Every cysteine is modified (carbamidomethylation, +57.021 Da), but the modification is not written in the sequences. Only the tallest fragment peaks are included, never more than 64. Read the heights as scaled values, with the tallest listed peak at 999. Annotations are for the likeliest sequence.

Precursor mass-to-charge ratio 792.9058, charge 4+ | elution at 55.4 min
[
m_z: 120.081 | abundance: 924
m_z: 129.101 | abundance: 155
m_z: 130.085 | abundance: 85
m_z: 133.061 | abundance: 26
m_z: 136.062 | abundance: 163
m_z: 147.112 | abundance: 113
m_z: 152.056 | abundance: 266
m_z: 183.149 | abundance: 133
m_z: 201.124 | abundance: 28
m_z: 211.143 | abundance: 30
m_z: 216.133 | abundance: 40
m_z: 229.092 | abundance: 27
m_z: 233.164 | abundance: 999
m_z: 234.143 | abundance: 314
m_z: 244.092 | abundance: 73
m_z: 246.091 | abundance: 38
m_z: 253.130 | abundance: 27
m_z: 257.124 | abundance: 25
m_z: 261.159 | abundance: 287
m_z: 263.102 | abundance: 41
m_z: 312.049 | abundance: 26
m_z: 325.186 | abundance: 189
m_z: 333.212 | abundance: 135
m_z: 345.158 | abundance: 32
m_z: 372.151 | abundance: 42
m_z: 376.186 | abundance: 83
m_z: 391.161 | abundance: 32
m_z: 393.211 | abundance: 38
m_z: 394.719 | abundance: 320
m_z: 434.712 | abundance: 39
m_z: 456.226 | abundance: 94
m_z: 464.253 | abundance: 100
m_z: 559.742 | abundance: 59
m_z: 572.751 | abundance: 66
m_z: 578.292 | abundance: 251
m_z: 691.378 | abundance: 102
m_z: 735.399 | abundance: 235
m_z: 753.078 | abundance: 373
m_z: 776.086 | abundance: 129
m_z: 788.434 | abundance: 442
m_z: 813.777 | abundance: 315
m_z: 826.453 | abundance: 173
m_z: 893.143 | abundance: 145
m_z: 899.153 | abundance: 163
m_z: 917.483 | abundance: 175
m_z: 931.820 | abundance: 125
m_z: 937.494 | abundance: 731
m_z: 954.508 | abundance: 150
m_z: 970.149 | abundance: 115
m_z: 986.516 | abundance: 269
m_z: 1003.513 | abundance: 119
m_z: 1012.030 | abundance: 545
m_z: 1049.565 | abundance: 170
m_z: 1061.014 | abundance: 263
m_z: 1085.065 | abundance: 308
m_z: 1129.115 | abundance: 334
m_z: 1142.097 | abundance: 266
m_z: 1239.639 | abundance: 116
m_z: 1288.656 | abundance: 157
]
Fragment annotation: 120.081: immonium F, 129.101: y1-H2O, 130.085: y1-NH3, 147.112: y1, 183.149: int. PI-CO, 211.143: int. PI, 216.133: y2-H2O, 233.164: a2, 234.143: y2, 244.092: int. DQ, 246.091: int. NM, 257.124: int. QQ, 261.159: b2, 263.102: int. FD, 325.186: int. PQV, 333.212: y3, 345.158: int. NMV, 372.151: int. DQQ, 376.186: b3, 391.161: int. FDQ, 394.719: y7^2, 456.226: int. PINM, 464.253: y4, 578.292: y5, 691.378: y6, 753.078: y21^3, 788.434: y7, 917.483: y17^2, 931.820: y25^3, 970.149: y26^3, 986.516: y18-H2O^2, 1049.565: b19-H3PO4^2, 1129.115: y21^2, 1142.097: b21-H3PO4^2
Best match: LFDQQLS(ph)PGLRPRPQVPGEANPINMVSK
Estimated confidence: 90%
Other possibilities: none close
Chemical formula: C136H223N40O43PS
Calculated monoisotopic mass: 3167.5951 Da
Intensity explained: 62%
Cleavages seen: 11 of 27
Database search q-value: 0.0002
Protein's organism: Homo sapiens
Neutral mass: 3167.594 Da
Stretches of unproven order: L1-F2, Q4-S7, P8-R11, P12-N21

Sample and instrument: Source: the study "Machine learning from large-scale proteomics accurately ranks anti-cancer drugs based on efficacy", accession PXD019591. The sample was prepared from Homo sapiens. Conditions of this sample: material: cancer cell line. The protease used was trypsin. Spectra were acquired on Q Exactive Plus.